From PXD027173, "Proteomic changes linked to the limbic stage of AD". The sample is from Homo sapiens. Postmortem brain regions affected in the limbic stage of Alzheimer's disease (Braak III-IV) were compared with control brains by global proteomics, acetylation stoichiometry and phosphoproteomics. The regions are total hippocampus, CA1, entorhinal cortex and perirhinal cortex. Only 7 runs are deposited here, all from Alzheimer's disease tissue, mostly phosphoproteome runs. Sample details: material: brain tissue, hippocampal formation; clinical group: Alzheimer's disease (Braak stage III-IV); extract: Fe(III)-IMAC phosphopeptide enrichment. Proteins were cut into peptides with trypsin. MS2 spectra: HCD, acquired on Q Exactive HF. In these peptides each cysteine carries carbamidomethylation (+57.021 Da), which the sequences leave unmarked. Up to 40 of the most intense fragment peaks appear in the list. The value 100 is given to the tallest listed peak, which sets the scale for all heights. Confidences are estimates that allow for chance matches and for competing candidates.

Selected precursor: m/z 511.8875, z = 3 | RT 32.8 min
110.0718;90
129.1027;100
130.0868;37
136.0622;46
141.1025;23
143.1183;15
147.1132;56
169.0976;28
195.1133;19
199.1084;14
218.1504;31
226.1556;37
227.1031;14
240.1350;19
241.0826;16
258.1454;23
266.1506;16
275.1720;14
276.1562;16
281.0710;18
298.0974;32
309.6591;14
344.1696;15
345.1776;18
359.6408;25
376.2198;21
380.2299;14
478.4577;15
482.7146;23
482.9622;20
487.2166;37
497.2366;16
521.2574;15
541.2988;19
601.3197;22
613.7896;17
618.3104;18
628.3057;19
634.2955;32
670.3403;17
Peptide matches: {"PAPPQEES(ph)PSSEAK": "99%"}
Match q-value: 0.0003; Source protein: MAP7 domain-containing protein 1 (MAP7D1, Q3KQU3); Residues: 79-92; Species: Homo sapiens; Order not shown by the fragments: P1-A2, P4-S8, S10-E12
Identified fragments: 147.1132 [y1] | 218.1504 [y2] | 521.2574 [y5] | 618.3104 [y6] | 309.6591 [y6 2+] | 169.0976 [b2] | 266.1506 [b3] | 129.1027 [y1-H2O] | 130.0868 [y1-NH3] | 344.1696 [y7-H3PO4 2+] | 634.2955 [y12-H3PO4 2+] | 141.1025 [a2]